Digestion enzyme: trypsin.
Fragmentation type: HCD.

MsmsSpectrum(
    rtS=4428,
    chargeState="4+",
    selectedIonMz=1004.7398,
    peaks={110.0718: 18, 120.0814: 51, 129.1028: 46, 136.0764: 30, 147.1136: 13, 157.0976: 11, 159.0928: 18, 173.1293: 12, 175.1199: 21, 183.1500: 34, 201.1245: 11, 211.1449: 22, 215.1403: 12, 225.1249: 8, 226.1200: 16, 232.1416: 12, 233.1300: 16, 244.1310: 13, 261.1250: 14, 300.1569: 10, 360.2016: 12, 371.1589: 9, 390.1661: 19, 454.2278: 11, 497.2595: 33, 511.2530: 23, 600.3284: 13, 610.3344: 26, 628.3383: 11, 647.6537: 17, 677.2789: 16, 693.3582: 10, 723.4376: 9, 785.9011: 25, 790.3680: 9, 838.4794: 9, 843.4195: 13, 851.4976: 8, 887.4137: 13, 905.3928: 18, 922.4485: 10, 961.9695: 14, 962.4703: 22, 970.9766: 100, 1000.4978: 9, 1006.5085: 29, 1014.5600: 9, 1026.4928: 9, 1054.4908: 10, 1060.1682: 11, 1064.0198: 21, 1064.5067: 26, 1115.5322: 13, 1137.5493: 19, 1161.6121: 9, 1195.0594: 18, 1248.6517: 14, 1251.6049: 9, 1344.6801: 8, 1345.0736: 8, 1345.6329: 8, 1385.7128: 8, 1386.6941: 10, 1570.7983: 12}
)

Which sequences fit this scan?
GVSIDGVPLPYETGEIDFGEPGTN(deam)GQHSFYQLIHQGR
How sure: fairly high

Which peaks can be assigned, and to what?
[(175.1199, "y1"), (232.1416, "y2"), (360.2016, "y3"), (497.2595, "y4"), (610.3344, "y5"), (723.4376, "y6"), (851.4976, "y7"), (1014.5600, "y8"), (1161.6121, "y9"), (1248.6517, "y10"), (693.3582, "y11^2+"), (1570.7983, "y13"), (785.9011, "y13^2+"), (843.4195, "y14^2+"), (922.4485, "y16^2+"), (970.9766, "y17^2+"), (647.6537, "y17^3+"), (1064.0198, "y19^2+"), (1137.5493, "y20^2+"), (1195.0594, "y21^2+"), (1251.6049, "y22^2+"), (1060.1682, "y28^3+"), (157.0976, "b2"), (244.1310, "b3"), (628.3383, "b7"), (838.4794, "b9"), (1385.7128, "b14"), (961.9695, "y17-H2O^2+"), (962.4703, "y17-NH3^2+"), (1026.4928, "y18-H2O^2+"), (226.1200, "b3-H2O"), (454.2278, "b5-H2O"), (511.2530, "b6-H2O"), (129.1028, "a2"), (1000.4978, "parent-NH3^4+"), (173.1293, "internal SI-CO"), (183.1500, "internal PL-CO"), (201.1245, "internal SI"), (211.1449, "internal PL"), (233.1300, "internal PY-CO"), (261.1250, "internal PY"), (300.1569, "internal GEI"), (371.1589, "internal PGTN(deam)"), (390.1661, "internal PYE"), (677.2789, "internal PYETGE"), (110.0718, "immonium H"), (120.0814, "immonium F"), (136.0764, "immonium Y")]

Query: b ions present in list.
b2, b3, b7, b9 and b14.

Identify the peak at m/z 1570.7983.
The m/z 1570.7983 peak is y13, meaning the last 13 residues (GQHSFYQLIHQGR), charge 1+.

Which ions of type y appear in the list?
y1, y2, y3, y4, y5, y6, y7, y8, y9, y10, y11, y13, y14, y16, y17, y19, y20, y21, y22 and y28.

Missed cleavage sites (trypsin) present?
Count: 0.